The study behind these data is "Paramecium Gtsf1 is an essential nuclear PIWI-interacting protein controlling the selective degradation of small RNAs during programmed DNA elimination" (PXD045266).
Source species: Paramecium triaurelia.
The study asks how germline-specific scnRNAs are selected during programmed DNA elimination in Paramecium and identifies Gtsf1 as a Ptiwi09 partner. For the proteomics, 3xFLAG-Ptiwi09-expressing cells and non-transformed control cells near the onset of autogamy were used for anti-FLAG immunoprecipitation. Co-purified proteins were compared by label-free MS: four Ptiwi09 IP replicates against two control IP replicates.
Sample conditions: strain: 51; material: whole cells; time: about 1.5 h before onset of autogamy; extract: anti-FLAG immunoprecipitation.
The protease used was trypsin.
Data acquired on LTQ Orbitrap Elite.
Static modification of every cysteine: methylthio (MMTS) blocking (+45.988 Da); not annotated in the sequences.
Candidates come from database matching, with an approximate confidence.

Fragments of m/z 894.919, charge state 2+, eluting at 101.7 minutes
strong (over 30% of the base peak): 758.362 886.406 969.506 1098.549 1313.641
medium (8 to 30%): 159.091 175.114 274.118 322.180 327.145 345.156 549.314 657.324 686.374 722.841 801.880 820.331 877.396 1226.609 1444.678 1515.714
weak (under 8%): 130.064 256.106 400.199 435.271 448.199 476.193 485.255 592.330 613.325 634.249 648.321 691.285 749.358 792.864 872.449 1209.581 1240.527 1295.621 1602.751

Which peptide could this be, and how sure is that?
1. WSAMSQEPWHNIFR 99%

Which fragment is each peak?
- y(7), 969.51
- p-17^2, 886.41
- y(10), 1313.64
- y(12)^2, 758.36
- y(8), 1098.55
- b(3)-18, 327.15
- y(13)^2, 801.88
- b(3), 345.16
- y(9), 1226.61
- y(4), 549.31
- y(11)^2, 722.84
- y(10)^2, 657.32
- y(5), 686.37
- imm. W, 159.09
- y(11), 1444.68
- y(12), 1515.71
- b(7), 820.33
- b(2), 274.12
- b(2)-18, 256.11
- y(6), 872.45
- y(10)-18^2, 648.32
- y(3), 435.27
- b(4), 476.19
- y(13), 1602.75
- y(13)-18^2, 792.86
- y(7)^2, 485.26
- y(10)-18, 1295.62
- b(10), 1240.53
- b(6), 691.29
- a(4), 448.20
- y(9)-17, 1209.58
- y(12)-18^2, 749.36

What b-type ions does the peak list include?
b2, b3, b4, b6, b7 and b10.

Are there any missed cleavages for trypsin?
Zero.

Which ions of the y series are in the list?
y3, y4, y5, y6, y7, y8, y9, y10, y11, y12 and y13.